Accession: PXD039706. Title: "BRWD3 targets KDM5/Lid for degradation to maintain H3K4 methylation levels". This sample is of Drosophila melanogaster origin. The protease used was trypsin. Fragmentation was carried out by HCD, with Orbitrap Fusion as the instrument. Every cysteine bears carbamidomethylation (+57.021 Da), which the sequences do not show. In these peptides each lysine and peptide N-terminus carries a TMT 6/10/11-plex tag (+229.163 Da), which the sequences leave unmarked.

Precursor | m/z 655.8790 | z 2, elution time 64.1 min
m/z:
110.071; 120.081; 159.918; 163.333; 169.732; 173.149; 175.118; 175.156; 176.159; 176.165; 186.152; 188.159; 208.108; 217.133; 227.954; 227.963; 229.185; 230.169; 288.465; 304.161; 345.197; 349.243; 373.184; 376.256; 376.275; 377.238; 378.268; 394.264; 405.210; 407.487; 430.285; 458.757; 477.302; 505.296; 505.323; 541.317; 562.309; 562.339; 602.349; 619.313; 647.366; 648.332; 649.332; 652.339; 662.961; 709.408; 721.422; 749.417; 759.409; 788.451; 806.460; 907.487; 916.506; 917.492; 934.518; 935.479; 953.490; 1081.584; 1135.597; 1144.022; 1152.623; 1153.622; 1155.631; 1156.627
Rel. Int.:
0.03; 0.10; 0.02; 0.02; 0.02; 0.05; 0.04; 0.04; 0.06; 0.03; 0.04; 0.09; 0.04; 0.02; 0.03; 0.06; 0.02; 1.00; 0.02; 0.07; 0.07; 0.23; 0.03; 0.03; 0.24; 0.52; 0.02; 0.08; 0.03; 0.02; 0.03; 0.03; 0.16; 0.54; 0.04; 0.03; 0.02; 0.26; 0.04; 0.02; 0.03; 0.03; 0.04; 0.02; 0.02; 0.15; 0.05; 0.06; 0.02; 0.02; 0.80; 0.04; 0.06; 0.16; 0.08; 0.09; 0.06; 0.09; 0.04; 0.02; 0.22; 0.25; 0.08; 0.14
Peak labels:
y1: 376.275
y3: 562.339
y4: 709.408
y5: 806.460
y6: 934.518
b1: 377.238
b2: 505.296
b3: 602.349
b4: 749.417
b6: 935.479
y5-H2O: 788.451
y6-H2O: 916.506
y6-NH3: 917.492
y6-H2O++: 458.757
a1: 349.243
a2: 477.302
a4: 721.422
a6: 907.487
p-NH3++: 647.366
int(QPF): 373.184
imm(F): 120.081
cleaved tag: 230.169
Candidate peptides:
#1 FQPFGEK	secure, 99%
Modifications: only the fixed ones; Elemental formula: C57[13C]8H97N11[15N]2O15; Calculated monoisotopic mass: 1309.7436 Da; Neutral mass: 1309.743 Da